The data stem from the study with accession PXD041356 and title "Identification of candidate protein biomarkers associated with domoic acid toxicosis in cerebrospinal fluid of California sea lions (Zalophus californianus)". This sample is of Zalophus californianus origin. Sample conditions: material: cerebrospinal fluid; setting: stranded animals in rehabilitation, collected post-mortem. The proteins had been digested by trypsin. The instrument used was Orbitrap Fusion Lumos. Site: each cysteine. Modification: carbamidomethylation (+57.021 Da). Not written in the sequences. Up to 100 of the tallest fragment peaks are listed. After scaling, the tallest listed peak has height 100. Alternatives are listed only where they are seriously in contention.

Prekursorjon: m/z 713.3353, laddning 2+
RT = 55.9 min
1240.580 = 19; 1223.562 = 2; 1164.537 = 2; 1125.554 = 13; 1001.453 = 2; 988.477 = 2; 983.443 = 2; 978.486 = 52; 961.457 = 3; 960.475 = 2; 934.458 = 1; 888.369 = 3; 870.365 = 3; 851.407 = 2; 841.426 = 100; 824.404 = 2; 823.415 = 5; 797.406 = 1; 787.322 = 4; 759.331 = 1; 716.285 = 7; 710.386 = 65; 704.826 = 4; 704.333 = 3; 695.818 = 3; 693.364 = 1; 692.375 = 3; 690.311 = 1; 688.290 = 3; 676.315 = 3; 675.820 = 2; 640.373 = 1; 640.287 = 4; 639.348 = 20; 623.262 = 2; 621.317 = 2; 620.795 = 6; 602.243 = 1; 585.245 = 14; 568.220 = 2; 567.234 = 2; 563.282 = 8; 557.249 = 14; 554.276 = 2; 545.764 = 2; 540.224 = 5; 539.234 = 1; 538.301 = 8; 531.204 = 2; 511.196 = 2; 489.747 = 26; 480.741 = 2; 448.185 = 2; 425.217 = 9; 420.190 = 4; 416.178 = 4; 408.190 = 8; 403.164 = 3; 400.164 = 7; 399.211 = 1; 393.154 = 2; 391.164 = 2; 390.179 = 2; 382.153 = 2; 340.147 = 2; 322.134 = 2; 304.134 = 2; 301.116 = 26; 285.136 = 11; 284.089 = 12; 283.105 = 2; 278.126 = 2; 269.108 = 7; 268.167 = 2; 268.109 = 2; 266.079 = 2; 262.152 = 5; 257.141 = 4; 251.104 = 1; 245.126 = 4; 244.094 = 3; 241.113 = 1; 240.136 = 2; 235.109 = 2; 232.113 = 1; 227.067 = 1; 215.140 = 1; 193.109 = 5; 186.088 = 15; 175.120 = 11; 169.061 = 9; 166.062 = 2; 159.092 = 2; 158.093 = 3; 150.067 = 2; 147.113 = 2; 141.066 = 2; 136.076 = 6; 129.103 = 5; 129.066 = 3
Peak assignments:
- 175.120: y1
- 262.152: y2
- 425.217: y3
- 538.301: y4
- 639.348: y5
- 710.386: y6
- 841.426: y7
- 978.486: y8
- 489.747: y8++
- 1125.554: y9
- 563.282: y9++
- 1240.580: y10
- 620.795: y10++
- 186.088: b2
- 301.116: b3
- 448.185: b4
- 585.245: b5
- 716.285: b6
- 787.322: b7
- 888.369: b8
- 1001.453: b9
- 245.126: y2-NH3
- 408.190: y3-NH3
- 692.375: y6-H2O
- 693.364: y6-NH3
- 823.415: y7-H2O
- 824.404: y7-NH3
- 960.475: y8-H2O
- 961.457: y8-NH3
- 480.741: y8-H2O++
- 554.276: y9-H2O++
- 1223.562: y10-NH3
- 675.820: y11-H2O++
- 676.315: y11-NH3++
- 169.061: b2-NH3
- 283.105: b3-H2O
- 284.089: b3-NH3
- 567.234: b5-H2O
- 568.220: b5-NH3
- 870.365: b8-H2O
- 983.443: b9-H2O
- 158.093: a2
- 420.190: a4
- 557.249: a5
- 688.290: a6
- 759.331: a7
- 704.333: prec-H2O++
- 704.826: prec-NH3++
- 215.140: TL internal
- 241.113: HM-CO internal
- 244.094: QD internal
- 251.104: YS internal
- 257.141: FH-CO internal
- 269.108: HM internal
- 285.136: FH internal
- 304.134: MAT internal
- 340.147: HMA internal
- 391.164: QDF internal
- 400.164: DFH internal
- 416.178: FHM internal
- 531.204: DFHM internal
- 136.076: Imm-Y
Matches:
- GQDFHMATLYSR - 0.99
PTMs: none
Calculated monoisotopic mass: 1424.6507 Da
Matched intensity: 87%
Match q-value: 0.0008
Protein match: Prostaglandin-H2 D-isomerase (PTGDS, A0A6J2EY39)
Protein positions: 140-151
Organism: Zalophus californianus
Measured neutral mass: 1424.656 Da
Cleavage: one end was not made by the enzyme